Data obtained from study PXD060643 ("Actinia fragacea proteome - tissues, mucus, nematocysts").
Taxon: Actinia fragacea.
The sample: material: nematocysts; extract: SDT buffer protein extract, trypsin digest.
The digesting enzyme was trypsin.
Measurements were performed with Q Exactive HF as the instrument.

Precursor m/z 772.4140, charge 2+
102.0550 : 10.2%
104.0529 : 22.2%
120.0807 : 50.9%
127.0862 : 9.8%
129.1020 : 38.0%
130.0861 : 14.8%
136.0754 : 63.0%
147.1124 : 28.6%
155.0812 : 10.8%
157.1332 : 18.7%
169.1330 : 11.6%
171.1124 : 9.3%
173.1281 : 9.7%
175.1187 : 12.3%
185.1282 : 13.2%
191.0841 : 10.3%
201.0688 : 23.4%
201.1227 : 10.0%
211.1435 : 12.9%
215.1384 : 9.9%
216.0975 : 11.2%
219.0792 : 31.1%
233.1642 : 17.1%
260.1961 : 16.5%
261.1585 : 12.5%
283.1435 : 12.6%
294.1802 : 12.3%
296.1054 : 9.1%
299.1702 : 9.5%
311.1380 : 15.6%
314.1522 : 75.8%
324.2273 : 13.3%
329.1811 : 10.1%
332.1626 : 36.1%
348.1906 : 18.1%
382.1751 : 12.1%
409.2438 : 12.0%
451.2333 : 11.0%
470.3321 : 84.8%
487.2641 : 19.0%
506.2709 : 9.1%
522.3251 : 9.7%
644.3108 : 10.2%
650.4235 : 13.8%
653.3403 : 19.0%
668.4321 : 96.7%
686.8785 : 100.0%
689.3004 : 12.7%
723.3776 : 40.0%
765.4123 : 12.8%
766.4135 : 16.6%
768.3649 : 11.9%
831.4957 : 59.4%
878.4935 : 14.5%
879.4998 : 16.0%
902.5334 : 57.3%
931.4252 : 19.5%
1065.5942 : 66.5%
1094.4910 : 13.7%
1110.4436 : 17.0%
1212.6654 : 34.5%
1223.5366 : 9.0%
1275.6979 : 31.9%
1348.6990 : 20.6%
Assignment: MSLFYAYPTPLLK (confidence 99%)
Calculated mass: 1542.8156 Da
Share of listed intensity explained: 64%
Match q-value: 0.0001
From protein: Protein FAM49B-like (LOC116296881, A0A6P8I001)
Position in protein: 187-199
Precursor neutral mass: 1542.813 Da
Order not shown by the fragments: M1-S2, P8-T9, P10-L11
Fragment ions:
147.1124	y1 +K
260.1961	y2 +L
470.3321	y4 +PL
668.4321	y6 +PT
831.4957	y7 +Y
902.5334	y8 +A
1065.5942	y9 +Y
1212.6654	y10 +F
219.0792	b2 +MS
332.1626	b3 +L
129.1020	y1-H2O
130.0861	y1-NH3
650.4235	y6-H2O
201.0688	b2-H2O
314.1522	b3-H2O
191.0841	a2
173.1281	int. SL-CO
201.1227	int. SL
211.1435	int. PL
233.1642	int. LF-CO
261.1585	int. LF
283.1435	int. FY-CO
311.1380	int. FY
324.2273	int. PLL
348.1906	int. SLF
382.1751	int. FYA
409.2438	int. PTPL
522.3251	int. PTPLL
104.0529	imm M
120.0807	imm F
136.0754	imm Y